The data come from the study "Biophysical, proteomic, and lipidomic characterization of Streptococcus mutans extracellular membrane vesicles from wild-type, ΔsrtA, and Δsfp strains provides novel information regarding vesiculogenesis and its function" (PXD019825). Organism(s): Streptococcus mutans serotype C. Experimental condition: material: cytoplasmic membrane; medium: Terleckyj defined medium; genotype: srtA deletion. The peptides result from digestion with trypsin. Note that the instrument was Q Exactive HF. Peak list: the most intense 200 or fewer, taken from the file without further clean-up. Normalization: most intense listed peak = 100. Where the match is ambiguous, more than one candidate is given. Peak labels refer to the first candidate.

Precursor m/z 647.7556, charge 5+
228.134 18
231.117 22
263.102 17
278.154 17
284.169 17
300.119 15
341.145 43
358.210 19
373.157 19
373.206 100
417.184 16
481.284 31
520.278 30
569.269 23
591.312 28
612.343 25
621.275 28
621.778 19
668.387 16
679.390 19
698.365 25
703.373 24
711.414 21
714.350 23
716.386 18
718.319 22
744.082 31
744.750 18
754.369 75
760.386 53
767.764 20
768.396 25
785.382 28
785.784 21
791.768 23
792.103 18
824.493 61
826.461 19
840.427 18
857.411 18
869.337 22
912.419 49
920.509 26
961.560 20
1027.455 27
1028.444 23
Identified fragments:
284.169 → y2
612.343 → y5
711.414 → y6
824.493 → y7
961.560 → y8
481.284 → y8^2+
744.082 → y20^3+
767.764 → y21^3+
716.386 → b7
698.365 → b7-H2O
Potential peptides:
#1 TIISETAFAASTQESRPILTGVHLVLTNHK: 90%
Molecular formula: C143H236N40O45
Monoisotopic mass: 3233.7408 Da
Error: +0.2 ppm
Backbone bonds with an ion: 8 of 29
Source protein: Beta sliding clamp (dnaN, A0AAX1K1D9)
Taxon: Streptococcus mutans